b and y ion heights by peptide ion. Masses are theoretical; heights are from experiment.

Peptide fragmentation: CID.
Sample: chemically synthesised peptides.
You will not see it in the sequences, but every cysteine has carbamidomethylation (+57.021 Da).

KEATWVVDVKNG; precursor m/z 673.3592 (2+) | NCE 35
> 1270.679:1 b(11)
> 1217.616:168 y(11)
> 1156.636:216 b(10)
> 1088.573:132 y(10)
> 1028.541:675 b(9)
> 1017.536:70 y(9)
> 929.473:1000 b(8)
> 916.489:137 y(8)
> 814.446:415 b(7)
> 730.409:164 y(7)
> 715.377:294 b(6)
> 635.843:531 b(11)^2+
> 631.341:241 y(6)
> 616.309:155 b(5)
> 609.312:116 y(11)^2+
> 578.822:65 b(10)^2+
> 532.273:246 y(5)
> 514.774:36 b(9)^2+
> 509.272:31 y(9)^2+
> 465.240:17 b(8)^2+
> 430.230:48 b(4)
> 417.246:512 y(4)
> 407.727:6 b(7)^2+
> 358.192:12 b(6)^2+
> 329.182:49 b(3)
> 318.177:142 y(3)
> 316.174:14 y(6)^2+
> 258.145:36 b(2)
> 190.082:5 y(2)

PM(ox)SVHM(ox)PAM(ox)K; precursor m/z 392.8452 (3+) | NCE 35
> 932.433:6 y(8)
> 883.380:5 b(8)
> 609.273:101 y(5)
> 568.255:238 b(5)
> 540.238:230 y(9)^2+
> 515.711:124 b(9)^2+
> 466.720:262 y(8)^2+
> 462.238:595 y(4)
> 442.194:102 b(8)^2+
> 431.196:59 b(4)
> 423.204:50 y(7)^2+
> 373.670:179 y(6)^2+
> 365.185:359 y(3)
> 358.149:1000 b(6)^2+
> 332.127:62 b(3)
> 305.140:168 y(5)^2+
> 294.148:57 y(2)
> 284.631:431 b(5)^2+
> 245.095:111 b(2)
> 231.623:66 y(4)^2+
> 147.113:52 y(1)

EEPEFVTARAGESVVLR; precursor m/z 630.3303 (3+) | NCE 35
> 1187.569:2 b(11)
> 1130.548:4 b(10)
> 903.409:7 b(8)
> 880.471:2 y(16)^2+
> 857.936:12 b(16)^2+
> 832.372:15 b(7)
> 830.473:51 y(8)
> 815.949:652 y(15)^2+
> 801.394:4 b(15)^2+
> 759.436:49 y(7)
> 731.325:21 b(6)
> 702.902:164 y(13)^2+
> 658.810:6 b(12)^2+
> 594.288:77 b(11)^2+
> 579.833:1000 y(11)^2+
> 573.372:118 y(5)
> 565.777:28 b(10)^2+
> 530.259:40 b(9)^2+
> 529.309:132 y(10)^2+
> 493.791:89 y(9)^2+
> 486.340:61 y(4)
> 485.188:14 b(4)
> 387.271:179 y(3)
> 380.222:4 y(7)^2+
> 356.145:12 b(3)
> 351.711:17 y(6)^2+
> 288.203:43 y(2)
> 287.190:2 y(5)^2+
> 259.092:40 b(2)

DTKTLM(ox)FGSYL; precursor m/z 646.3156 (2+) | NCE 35
> 1176.597:1 y(10)
> 1160.529:249 b(10)
> 1075.549:147 y(9)
> 997.466:722 b(9)
> 947.454:304 y(8)
> 910.434:259 b(8)
> 853.412:440 b(7)
> 846.407:100 y(7)
> 733.323:323 y(6)
> 706.344:820 b(6)
> 588.802:77 y(10)^2+
> 586.287:766 y(5)
> 580.768:1000 b(10)^2+
> 559.309:277 b(5)
> 538.278:107 y(9)^2+
> 499.237:55 b(9)^2+
> 455.721:91 b(8)^2+
> 446.225:63 b(4)
> 439.219:138 y(4)
> 427.210:30 b(7)^2+
> 382.197:62 y(3)
> 345.177:76 b(3)
> 295.165:368 y(2)
> 280.158:5 b(5)^2+
> 217.082:29 b(2)

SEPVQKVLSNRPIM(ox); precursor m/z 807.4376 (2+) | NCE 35
> 1448.822:12 b(13)
> 1397.793:13 y(12)
> 1335.738:2 b(12)
> 1300.741:28 y(11)
> 1238.685:83 b(11)
> 1201.672:73 y(10)
> 1082.584:14 b(10)
> 1073.614:156 y(9)
> 968.541:25 b(9)
> 945.519:312 y(8)
> 881.509:173 b(8)
> 846.450:367 y(7)
> 768.425:184 b(7)
> 733.366:306 y(6)
> 724.915:176 b(13)^2+
> 699.400:1000 y(12)^2+
> 669.357:69 b(6)
> 668.373:80 b(12)^2+
> 646.334:91 y(5)
> 619.846:16 b(11)^2+
> 601.340:39 y(10)^2+
> 541.262:52 b(5)
> 537.310:14 y(9)^2+
> 532.291:35 y(4)
> 473.263:3 y(8)^2+
> 441.258:8 b(8)^2+
> 413.203:25 b(4)
> 376.190:57 y(3)
> 314.135:9 b(3)
> 279.137:4 y(2)

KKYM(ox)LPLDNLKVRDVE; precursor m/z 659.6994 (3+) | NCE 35
> 1720.894:1 y(14)
> 1557.830:1 y(13)
> 1459.834:1 b(12)
> 1410.795:4 y(12)
> 1360.766:1 b(11)
> 1297.711:28 y(11)
> 1232.671:19 b(10)
> 1200.658:6 y(10)
> 1119.587:20 b(9)
> 1087.574:26 y(9)
> 1005.544:81 b(8)
> 972.547:59 y(8)
> 924.998:342 y(15)^2+
> 915.519:120 b(15)^2+
> 890.517:31 b(7)
> 865.985:191 b(14)^2+
> 860.951:457 y(14)^2+
> 858.504:113 y(7)
> 808.471:25 b(13)^2+
> 779.419:102 y(13)^2+
> 777.433:20 b(6)
> 745.420:231 y(6)
> 730.421:32 b(12)^2+
> 705.901:87 y(12)^2+
> 680.380:56 b(5)
> 649.359:133 y(11)^2+
> 617.325:1000 y(5)
> 600.833:43 y(10)^2+
> 567.296:39 b(4)
> 560.297:62 b(9)^2+
> 544.291:48 y(9)^2+
> 518.257:85 y(4)
> 503.276:53 b(8)^2+
> 486.777:233 y(8)^2+
> 445.762:15 b(7)^2+
> 429.756:35 y(7)^2+
> 420.261:13 b(3)
> 389.220:16 b(6)^2+
> 373.214:33 y(6)^2+
> 362.156:6 y(3)
> 309.166:5 y(5)^2+
> 284.152:4 b(4)^2+
> 257.197:29 b(2)
> 247.129:26 y(2)

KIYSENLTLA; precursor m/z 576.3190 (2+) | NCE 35
> 1062.583:42 b(9)
> 1023.536:1 y(9)
> 949.499:808 b(8)
> 910.452:63 y(8)
> 848.451:365 b(7)
> 747.388:149 y(7)
> 735.367:58 b(6)
> 660.356:25 y(6)
> 621.324:128 b(5)
> 531.795:1000 b(9)^2+
> 531.314:1000 y(5)
> 492.282:47 b(4)
> 475.253:235 b(8)^2+
> 424.729:9 b(7)^2+
> 417.271:46 y(4)
> 405.250:198 b(3)
> 368.187:7 b(6)^2+
> 311.166:16 b(5)^2+
> 304.187:125 y(3)
> 242.186:41 b(2)
> 203.139:223 y(2)

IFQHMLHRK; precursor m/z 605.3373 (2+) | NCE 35
> 1096.583:11 y(8)
> 1063.562:89 b(8)
> 949.515:290 y(7)
> 907.461:270 b(7)
> 821.456:768 y(6)
> 770.402:298 b(6)
> 684.397:548 y(5)
> 657.318:289 b(5)
> 553.357:515 y(4)
> 548.795:627 y(8)^2+
> 532.285:1000 b(8)^2+
> 526.277:147 b(4)
> 475.261:383 y(7)^2+
> 454.234:12 b(7)^2+
> 440.273:424 y(3)
> 411.232:275 y(6)^2+
> 389.218:81 b(3)
> 329.163:14 b(5)^2+
> 303.214:182 y(2)
> 277.182:32 y(4)^2+
> 261.160:101 b(2)

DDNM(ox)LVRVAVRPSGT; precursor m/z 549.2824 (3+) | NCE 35
> 1129.567:1 b(10)
> 1030.499:16 b(9)
> 959.461:46 b(8)
> 942.548:6 y(9)
> 860.393:54 b(7)
> 786.447:93 y(8)
> 765.906:9 y(14)^2+
> 763.891:163 b(14)^2+
> 735.380:55 b(13)^2+
> 708.393:439 y(13)^2+
> 704.292:119 b(6)
> 691.864:7 b(12)^2+
> 687.378:316 y(7)
> 651.372:168 y(12)^2+
> 643.338:195 b(11)^2+
> 616.341:917 y(6)
> 605.224:57 b(5)
> 577.854:240 y(11)^2+
> 565.287:69 b(10)^2+
> 521.312:257 y(10)^2+
> 517.273:186 y(5)
> 515.753:1000 b(9)^2+
> 492.139:70 b(4)
> 480.234:365 b(8)^2+
> 471.778:576 y(9)^2+
> 430.700:219 b(7)^2+
> 393.727:10 y(8)^2+
> 361.172:118 y(4)
> 345.104:19 b(3)
> 344.193:11 y(7)^2+
> 308.674:14 y(6)^2+
> 264.119:1 y(3)
> 231.061:44 b(2)
> 177.087:1 y(2)